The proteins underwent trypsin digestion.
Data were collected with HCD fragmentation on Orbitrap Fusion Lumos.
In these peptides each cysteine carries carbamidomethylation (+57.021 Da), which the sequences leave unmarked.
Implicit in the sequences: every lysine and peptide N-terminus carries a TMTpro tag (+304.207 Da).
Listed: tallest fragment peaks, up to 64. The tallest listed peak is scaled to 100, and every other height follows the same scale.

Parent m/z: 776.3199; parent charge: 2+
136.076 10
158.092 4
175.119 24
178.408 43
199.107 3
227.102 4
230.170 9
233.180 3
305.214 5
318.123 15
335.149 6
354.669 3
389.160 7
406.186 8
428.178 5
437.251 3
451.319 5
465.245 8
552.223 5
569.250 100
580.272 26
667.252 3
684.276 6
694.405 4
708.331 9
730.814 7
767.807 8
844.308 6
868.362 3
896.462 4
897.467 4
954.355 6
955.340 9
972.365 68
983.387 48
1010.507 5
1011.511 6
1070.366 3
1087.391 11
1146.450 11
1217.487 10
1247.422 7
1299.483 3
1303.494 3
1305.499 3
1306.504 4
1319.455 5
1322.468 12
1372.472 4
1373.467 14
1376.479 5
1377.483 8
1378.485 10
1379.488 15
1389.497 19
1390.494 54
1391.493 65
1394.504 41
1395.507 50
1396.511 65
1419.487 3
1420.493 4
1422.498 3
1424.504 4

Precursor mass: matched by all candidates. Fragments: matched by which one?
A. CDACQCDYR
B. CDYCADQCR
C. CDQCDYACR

Chosen: C (CDQCDYACR). For the b and y ions, the match counts are 5 for A, 7 for B and 15 for C.

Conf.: very strong, 99%
Interpreted peaks: y1 +R at 175.119 | y2 +C at 335.149 | y3 +A at 406.186 | y4 +Y at 569.250 | y5 +D at 684.276 | y6 +C at 844.308 | y7 +Q at 972.365 | y8 +D at 1087.391 | b1 +C at 465.245 | b2 +D at 580.272 | b3 +Q at 708.331 | b4 +C at 868.362 | b5 +D at 983.387 | b6 +Y at 1146.450 | b7 +A at 1217.487 | y1-NH3 at 158.092 | y2-NH3 at 318.123 | y3-NH3 at 389.160 | y4-NH3 at 552.223 | y5-NH3 at 667.252 | y7-H2O at 954.355 | y7-NH3 at 955.340 | y8-NH3 at 1070.366 | a1 at 437.251 | precursor-NH3++ at 767.807 | Y immonium at 136.076 | tag ion at 305.214